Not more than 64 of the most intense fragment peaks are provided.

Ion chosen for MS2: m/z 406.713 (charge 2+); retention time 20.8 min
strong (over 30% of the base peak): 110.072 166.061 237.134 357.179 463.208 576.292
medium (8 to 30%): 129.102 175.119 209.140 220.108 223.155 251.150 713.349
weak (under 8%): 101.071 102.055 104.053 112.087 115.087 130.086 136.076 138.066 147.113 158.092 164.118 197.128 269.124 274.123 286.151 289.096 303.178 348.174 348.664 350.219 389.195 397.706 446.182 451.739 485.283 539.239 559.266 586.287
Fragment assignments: 175.12: y1 | 576.29: y5 | 237.13: b2 | 539.24: b5 | 158.09: y1-NH3 | 559.27: y5-NH3 | 209.14: a2 | 397.71: precursor-H2O^2 | 110.07: H immonium | 112.09: R-NH3 immonium
Likeliest peptide: HVAAC[+57.0215]VR
Confidence: weak
Close rivals: VHAAC[+57.0215]VR [very weak]

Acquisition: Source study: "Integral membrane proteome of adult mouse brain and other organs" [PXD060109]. Species of origin: Mus musculus. Sample conditions: genotype: wild type; material: forebrain; extract: integral membrane fraction (carbonate-extracted); time: adult. The proteins underwent trypsin digestion.